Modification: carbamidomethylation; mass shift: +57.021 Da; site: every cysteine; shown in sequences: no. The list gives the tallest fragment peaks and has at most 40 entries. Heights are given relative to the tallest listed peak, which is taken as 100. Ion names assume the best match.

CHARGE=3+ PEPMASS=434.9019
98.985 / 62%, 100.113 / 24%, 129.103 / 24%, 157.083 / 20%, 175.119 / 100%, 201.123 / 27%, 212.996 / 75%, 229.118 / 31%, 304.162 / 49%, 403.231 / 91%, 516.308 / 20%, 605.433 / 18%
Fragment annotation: 175.12 is y1 | 304.16 is y2 | 403.23 is y3 | 516.31 is y4 | 201.12 is internal-SL | 229.12 is internal-VE
Candidate peptides:
1. KVESLDDLVER	0.90
Molecular formula: C55H95N15O21
Mass error: +0.9 ppm

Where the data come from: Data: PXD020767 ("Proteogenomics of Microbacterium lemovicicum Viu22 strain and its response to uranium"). The biological material was derived from Microbacterium sp. LEw-1055. Sample details: strain: Viu22. The proteins were cleaved with trypsin. Instrument used: Q Exactive HF.